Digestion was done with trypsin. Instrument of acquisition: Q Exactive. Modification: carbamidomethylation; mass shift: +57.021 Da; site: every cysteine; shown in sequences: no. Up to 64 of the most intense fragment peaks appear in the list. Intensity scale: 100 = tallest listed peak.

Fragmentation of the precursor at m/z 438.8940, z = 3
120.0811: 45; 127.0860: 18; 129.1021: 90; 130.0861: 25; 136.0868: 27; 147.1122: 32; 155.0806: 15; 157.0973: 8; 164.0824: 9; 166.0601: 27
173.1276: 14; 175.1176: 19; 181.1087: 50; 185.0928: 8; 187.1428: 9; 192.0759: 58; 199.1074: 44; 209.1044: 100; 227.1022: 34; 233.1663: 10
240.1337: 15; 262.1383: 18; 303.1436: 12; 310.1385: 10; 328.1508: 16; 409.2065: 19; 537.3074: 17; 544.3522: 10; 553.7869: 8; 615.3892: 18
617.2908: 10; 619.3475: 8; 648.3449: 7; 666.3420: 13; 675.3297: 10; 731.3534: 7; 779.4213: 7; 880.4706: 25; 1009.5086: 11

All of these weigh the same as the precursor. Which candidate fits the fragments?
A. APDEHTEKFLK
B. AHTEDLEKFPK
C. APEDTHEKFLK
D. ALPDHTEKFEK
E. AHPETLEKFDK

E, sequence AHPETLEKFDK. Matched b and y ions stand at 1 for A, 3 for B, 1 for C, 1 for D and 10 for E.

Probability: 99%
Assignments:
b(2)	209.10
y(1)-H2O	129.10
a(2)	181.11
imm. F	120.08
PE-CO internal	199.11
PE internal	227.10
y(1)	147.11
y(7)	880.47
y(1)-NH3	130.09
y(3)	409.21
y(2)	262.14
y(4)	537.31
PET internal	328.15
y(5)	666.34
y(8)	1009.51
PET-H2O internal	310.14
y(9)++	553.79
y(6)	779.42